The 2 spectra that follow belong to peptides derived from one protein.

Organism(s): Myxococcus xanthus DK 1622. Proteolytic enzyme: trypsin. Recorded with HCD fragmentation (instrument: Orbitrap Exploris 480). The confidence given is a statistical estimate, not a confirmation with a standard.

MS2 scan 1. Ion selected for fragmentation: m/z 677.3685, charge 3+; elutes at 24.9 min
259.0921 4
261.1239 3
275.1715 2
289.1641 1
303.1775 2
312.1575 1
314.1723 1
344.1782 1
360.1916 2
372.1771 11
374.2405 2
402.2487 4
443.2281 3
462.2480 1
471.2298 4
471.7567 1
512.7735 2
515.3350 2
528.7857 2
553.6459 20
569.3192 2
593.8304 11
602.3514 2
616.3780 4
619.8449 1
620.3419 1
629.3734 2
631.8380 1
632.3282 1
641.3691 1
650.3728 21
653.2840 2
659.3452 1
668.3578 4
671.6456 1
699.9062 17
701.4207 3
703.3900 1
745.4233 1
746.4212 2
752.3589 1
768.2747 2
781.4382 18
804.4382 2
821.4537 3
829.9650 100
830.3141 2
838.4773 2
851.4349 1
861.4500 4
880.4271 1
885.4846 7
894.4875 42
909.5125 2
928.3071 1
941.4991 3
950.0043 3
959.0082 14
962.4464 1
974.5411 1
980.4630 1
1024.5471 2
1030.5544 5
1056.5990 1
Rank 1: LEEPYVIRPTSETIINR
Match confidence: 99%
Peak labels:
y2+: 289.16
y3+: 402.25
y4+: 515.34
y5+: 616.38
y6+: 745.42
y9+: 1030.55
y10++: 593.83
y11++: 650.37
y12++: 699.91
y13++: 781.44
y14++: 829.97
y14+++: 553.65
y15++: 894.49
y16++: 959.01
b3+: 372.18
y11-H2O++: 641.37
y14-NH3++: 821.45
y15-H2O++: 885.48
y16-H2O++: 950.00
a3+: 344.18
int(EE): 259.09
int(PY): 261.12
int(PYV): 360.19
int(PYVIR): 629.37
Likely interfering peptide: EALVHTVMANLR, charge 2, m/z 677.37; its peaks: b3+ 314.17, y6+ 703.39, y7+ 804.44, y8+ 941.50

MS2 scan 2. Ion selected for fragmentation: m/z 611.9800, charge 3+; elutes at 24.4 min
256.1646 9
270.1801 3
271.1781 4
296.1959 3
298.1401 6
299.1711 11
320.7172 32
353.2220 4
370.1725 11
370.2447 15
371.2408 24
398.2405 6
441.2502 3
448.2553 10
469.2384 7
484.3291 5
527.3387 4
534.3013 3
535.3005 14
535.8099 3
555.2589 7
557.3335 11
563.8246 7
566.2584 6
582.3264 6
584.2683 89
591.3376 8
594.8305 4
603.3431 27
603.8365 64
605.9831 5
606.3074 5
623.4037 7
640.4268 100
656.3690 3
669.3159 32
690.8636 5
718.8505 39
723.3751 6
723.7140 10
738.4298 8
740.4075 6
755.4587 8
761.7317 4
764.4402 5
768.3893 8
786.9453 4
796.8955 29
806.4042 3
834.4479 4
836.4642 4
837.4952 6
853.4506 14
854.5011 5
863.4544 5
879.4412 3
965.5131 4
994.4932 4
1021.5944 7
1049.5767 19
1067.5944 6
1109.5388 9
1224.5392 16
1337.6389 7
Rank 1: AGLGVVLDDDDTKSPGFK
Match confidence: 99%
Peak labels:
y4+: 448.26
y7+: 764.44
y9+: 994.49
y10++: 555.26
y11+: 1224.54
y12+: 1337.64
y12++: 669.32
y13++: 718.85
y14++: 768.39
y15++: 796.90
y16++: 853.45
b4+: 299.17
b5+: 398.24
a4+: 271.18
a5+: 370.24
precursor-H2O+++: 605.98
precursor-NH3+++: 606.31
int(GVV): 256.16
int(LGV): 270.18

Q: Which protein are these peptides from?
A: Proline--tRNA ligase (proS, Q1CXV1).

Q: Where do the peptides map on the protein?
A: LEEPYVIRPTSETIINR (106-122), AGLGVVLDDDDTKSPGFK (325-342).

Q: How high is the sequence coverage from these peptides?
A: Of the 483 residues in the protein, the peptides cover 35, or 7%.